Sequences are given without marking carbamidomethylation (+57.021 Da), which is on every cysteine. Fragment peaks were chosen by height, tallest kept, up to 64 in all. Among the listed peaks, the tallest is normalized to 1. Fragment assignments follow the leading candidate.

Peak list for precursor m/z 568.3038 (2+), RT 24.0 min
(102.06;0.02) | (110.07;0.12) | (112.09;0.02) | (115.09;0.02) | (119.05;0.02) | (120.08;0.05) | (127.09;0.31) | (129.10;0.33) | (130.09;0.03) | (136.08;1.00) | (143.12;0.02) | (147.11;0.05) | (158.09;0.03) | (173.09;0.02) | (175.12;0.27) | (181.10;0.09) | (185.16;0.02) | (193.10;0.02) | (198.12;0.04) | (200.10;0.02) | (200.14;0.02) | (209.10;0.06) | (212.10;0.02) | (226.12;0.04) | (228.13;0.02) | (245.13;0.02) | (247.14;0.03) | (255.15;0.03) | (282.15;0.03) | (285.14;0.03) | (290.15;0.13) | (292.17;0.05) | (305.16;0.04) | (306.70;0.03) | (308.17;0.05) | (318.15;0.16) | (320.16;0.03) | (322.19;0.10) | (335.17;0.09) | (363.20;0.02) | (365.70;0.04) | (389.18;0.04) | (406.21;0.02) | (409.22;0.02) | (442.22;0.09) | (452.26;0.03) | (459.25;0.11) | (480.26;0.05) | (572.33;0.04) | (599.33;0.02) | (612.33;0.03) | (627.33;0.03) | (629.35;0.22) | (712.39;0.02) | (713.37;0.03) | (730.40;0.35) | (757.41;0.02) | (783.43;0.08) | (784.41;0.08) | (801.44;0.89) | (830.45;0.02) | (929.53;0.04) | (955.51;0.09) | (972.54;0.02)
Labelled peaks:
ion	m/z
y1	175.12
y2	322.19
y3	459.25
y4	572.33
y5	629.35
y6	730.40
y6^2	365.70
y7	801.44
y8	929.53
b2	335.17
b3	406.21
y1-17	158.09
y2-17	305.16
y3-17	442.22
y5-17	612.33
y6-18	712.39
y6-17	713.37
y7-18	783.43
y7-17	784.41
b2-17	318.15
b3-17	389.18
b4-18^2	245.13
AT internal	173.09
KA internal	200.14
HF internal	285.14
GLH internal	308.17
TGLH internal	409.22
imm(H)	110.07
imm(R-17)	112.09
imm(F)	120.08
imm(Y)	136.08
Match: [Carbamyl]-YKATGLHFR (98%)
Theoretical neutral mass: 1134.5934 Da | Intensity explained: 70% | Source protein: Ras GTPase-activating-like protein IQGAP1 (IQGAP1, P46940) | Protein's organism: Homo sapiens | Neutral mass: 1134.593 Da | Stretches of unproven order: none

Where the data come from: Species sampled: Homo sapiens. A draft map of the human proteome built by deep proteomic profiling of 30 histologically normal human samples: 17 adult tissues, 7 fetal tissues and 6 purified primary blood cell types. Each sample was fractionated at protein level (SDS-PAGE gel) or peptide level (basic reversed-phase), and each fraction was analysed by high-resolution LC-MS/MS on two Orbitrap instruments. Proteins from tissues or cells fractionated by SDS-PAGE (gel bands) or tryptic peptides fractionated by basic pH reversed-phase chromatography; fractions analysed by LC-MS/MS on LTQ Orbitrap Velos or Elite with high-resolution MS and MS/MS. Sample details: clinical group: histologically normal; time: adult; material: CD4+ T cells; extract: SDS-PAGE gel protein fractionation; method: gel fractionation, LTQ Orbitrap Velos; fraction: 33. Protease: trypsin. The fragmentation method was HCD.